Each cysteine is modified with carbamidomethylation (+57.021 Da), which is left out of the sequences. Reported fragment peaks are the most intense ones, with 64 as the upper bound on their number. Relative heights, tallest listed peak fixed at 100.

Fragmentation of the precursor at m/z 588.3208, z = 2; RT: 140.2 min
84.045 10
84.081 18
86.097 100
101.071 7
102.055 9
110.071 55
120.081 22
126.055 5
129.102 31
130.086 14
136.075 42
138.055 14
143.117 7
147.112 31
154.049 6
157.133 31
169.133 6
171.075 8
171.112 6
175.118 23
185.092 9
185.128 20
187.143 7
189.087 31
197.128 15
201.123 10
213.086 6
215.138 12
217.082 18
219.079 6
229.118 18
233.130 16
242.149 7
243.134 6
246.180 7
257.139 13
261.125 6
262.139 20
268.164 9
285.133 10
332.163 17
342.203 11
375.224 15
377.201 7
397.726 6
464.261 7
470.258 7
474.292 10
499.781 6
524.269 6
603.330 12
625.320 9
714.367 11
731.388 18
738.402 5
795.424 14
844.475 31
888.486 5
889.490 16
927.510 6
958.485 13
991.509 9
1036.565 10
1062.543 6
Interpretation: LAM[Oxidation]LQEVIDK
Conf.: 99%
Modifications: oxidation on M3; Calculated monoisotopic mass: 1174.6268 Da; Explained intensity: 48%; Backbone bonds with an ion: 9 of 9; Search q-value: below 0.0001; Neutral mass: 1174.627 Da; Residues the ladder does not order: none
Identified fragments: Imm-L/I (86.097); y7 (844.475); y1-18 (129.102); a2 (157.133); y1 (147.112); b2 (185.128); y2 (262.139); Imm-K-17 (84.081); y6 (731.388); b3 (332.163); y3 (375.224); y1-17 (130.086); y5 (603.330); y6-17 (714.367); int EVI (342.203); y4 (474.292); Imm-E-18 (84.045); y8 (991.509); Imm-E (102.055); b3-64 (268.164); Imm-Q (101.071); int LQEV (470.258); y8-64 (927.510); y9 (1062.543)

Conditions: The sample comes from Danio rerio. Recorded for this sample: material: whole brain homogenate. Cleavage enzyme: trypsin. What were the spectra measured on? Q Exactive.